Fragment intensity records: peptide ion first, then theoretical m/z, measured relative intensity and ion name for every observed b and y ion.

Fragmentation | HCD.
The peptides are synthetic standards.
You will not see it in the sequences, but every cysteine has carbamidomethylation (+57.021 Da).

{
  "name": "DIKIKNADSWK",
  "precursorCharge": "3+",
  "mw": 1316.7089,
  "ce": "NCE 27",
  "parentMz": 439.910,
  "mz": [147.1128,229.1183,303.6477,333.1921,356.7213,357.2133,360.6692,392.2398,420.2242,424.7167,449.7533,470.2973,481.2587,535.2511,545.3062,586.3090,598.3923,601.8482,606.2882,720.3311,848.4261,961.5101,985.5313],
  "intensity": [10,8,1,4,4,4,2,4,17,10,4,8,29,15,100,2,3,4,17,15,8,4,1],
  "ion": ["y1+","b2+","y5++","y2+","b6++","b3+","y6++","b7++","y3+","y7++","b8++","b4+","y8++","y4+","y9++","b10++","b5+","y10++","y5+","y6+","y7+","y8+","b9+"]
}

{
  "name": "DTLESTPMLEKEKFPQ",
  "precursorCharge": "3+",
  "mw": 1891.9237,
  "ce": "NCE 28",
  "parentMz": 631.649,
  "mz": [147.0764,217.0819,244.1292,330.1660,391.1976,459.2086,509.7820,519.2925,575.3022,623.8287,648.3351,674.3525,717.8685,751.8740,776.4301,782.3898,838.9318,905.4727,1018.5568,1246.6500],
  "intensity": [53,46,90,9,14,7,2,4,3,83,5,25,100,2,8,95,54,10,5,8],
  "ion": ["y1+","b2+","y2+","b3+","y3+","b4+","y8++","y4+","y9++","y10++","y5+","y11++","y12++","b13++","y6+","y13++","y14++","y7+","y8+","y10+"]
}

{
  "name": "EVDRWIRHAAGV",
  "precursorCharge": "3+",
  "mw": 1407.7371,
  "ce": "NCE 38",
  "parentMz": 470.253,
  "mz": [118.0863,175.1077,229.1183,454.2408,455.2563,478.2591,500.2463,546.7885,582.3071,590.8203,610.3420,617.8256,640.3546,646.3364,686.3256,723.4260,799.4097,909.5054,955.5108],
  "intensity": [100,85,8,10,12,87,22,92,65,36,18,21,23,46,8,5,17,4,30],
  "ion": ["y1+","y2+","b2+","y5+","y8++","b7++","b4+","b8++","b9++","y10++","y6+","b10++","y11++","b11++","b5+","y7+","b6+","y8+","b7+"]
}

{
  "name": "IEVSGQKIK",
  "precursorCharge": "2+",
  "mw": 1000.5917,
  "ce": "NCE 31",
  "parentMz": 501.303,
  "mz": [147.1128,243.1339,260.1969,330.7056,342.2024,380.2398,388.2918,429.2344,444.7611,516.3504,573.3719,660.4039,759.4723,855.4935,888.5149],
  "intensity": [22,100,5,3,8,23,6,2,18,1,17,56,93,5,30],
  "ion": ["y1+","b2+","y2+","y6++","b3+","y7++","y3+","b4+","y8++","y4+","y5+","y6+","y7+","b8+","y8+"]
}

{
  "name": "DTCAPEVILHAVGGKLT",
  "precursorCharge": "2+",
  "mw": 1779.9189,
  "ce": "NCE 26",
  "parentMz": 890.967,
  "mz": [217.0819,233.1496,361.2445,377.1125,418.2660,448.1497,475.2875,545.2025,574.3559,645.3930,667.3956,674.2450,702.9141,710.8481,773.3134,774.8956,782.4519,782.9294,831.4376,833.4532,886.3975,895.5359,999.4816,1008.6201,1107.6885,1136.5405,1207.5776,1236.7311,1306.6460,1333.7838,1363.6675,1404.8209,1420.6890],
  "intensity": [9,4,6,46,9,44,39,3,13,17,72,5,20,2,13,17,24,31,100,27,12,22,7,16,8,9,8,3,19,53,3,5,2],
  "ion": ["b2+","y2+","y3+","b3+","y4+","b4+","y5+","b5+","y6+","y7+","y13++","b6+","y14++","b14++","b7+","b15++","y8+","y15++","b16++","y16++","b8+","y9+","b9+","y10+","y11+","b10+","b11+","y12+","b12+","y13+","b13+","y14+","b14+"]
}

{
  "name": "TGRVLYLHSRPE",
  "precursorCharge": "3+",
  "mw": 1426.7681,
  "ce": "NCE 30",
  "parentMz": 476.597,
  "mz": [159.0764,245.1132,264.1686,313.1562,315.1775,345.7003,369.6983,401.2143,414.2459,451.2299,470.7718,488.2463,514.2878,527.3300,557.3062,592.3384,625.3052,663.8675,690.3933,738.3893,803.4774,901.4526],
  "intensity": [2,9,3,73,3,7,13,6,5,6,13,100,4,34,3,3,95,3,71,14,56,3],
  "ion": ["b2+","y2+","b5++","y5++","b3+","b6++","y6++","y3+","b4+","y7++","b8++","y4+","b9++","b5+","y9++","b10++","y5+","y11++","b6+","y6+","b7+","y7+"]
}

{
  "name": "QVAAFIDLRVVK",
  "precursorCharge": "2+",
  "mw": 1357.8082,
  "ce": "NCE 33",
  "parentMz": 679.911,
  "mz": [147.1128,228.1343,246.1812,299.1714,345.2496,370.2085,421.7766,495.3108,501.3507,507.7902,517.2769,530.8293,566.3478,606.8586,614.4348,615.8821,729.4617,842.5458,989.6143,1014.5731,1060.6514,1113.6415,1131.6885,1212.7100,1230.7568],
  "intensity": [26,44,6,29,2,13,3,12,8,1,4,12,14,6,75,4,47,45,53,2,41,4,100,3,4],
  "ion": ["y1+","b2+","y2+","b3+","y3+","b4+","y7++","y8++","y4+","b9++","b5+","y9++","y10++","b11++","y5+","y11++","y6+","y7+","y8+","b9+","y9+","b10+","y10+","b11+","y11+"]
}

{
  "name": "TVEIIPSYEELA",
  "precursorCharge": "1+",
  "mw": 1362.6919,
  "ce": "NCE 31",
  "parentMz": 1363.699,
  "mz": [201.1234,203.1390,330.1660,332.1816,443.2500,461.2242,556.3341,624.2875,808.3723,903.4822,921.4564,1161.5674],
  "intensity": [23,1,100,1,72,2,8,2,64,2,10,2],
  "ion": ["b2+","y2+","b3+","y3+","b4+","y4+","b5+","y5+","y7+","b8+","y8+","b10+"]
}

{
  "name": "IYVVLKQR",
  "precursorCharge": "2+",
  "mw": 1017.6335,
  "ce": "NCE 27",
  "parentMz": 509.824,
  "mz": [175.1190,272.6819,277.1547,303.1775,322.2161,371.7503,376.2231,431.2725,453.2820,475.2915,544.3566,588.3755,643.4250,742.4934,905.5567],
  "intensity": [7,1,76,9,7,65,32,23,56,11,47,3,73,100,20],
  "ion": ["y1+","y4++","b2+","y2+","y5++","y6++","b3+","y3+","y7++","b4+","y4+","b5+","y5+","y6+","y7+"]
}

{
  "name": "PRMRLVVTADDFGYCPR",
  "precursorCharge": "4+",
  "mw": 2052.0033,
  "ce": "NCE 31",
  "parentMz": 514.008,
  "mz": [175.1190,216.6048,272.1717,298.1365,326.6472,400.1814,426.7655,432.2024,477.2893,512.8079,570.3214,595.2657,627.8348,652.2872,701.3690,729.8798,799.3556,811.4114],
  "intensity": [5,2,11,3,1,1,2,20,4,6,21,15,100,37,4,16,3,1],
  "ion": ["y1+","y3++","y2+","y4++","y5++","y6++","b7++","y3+","b8++","b9++","b10++","y4+","b11++","y5+","b12++","b13++","y6+","b14++"]
}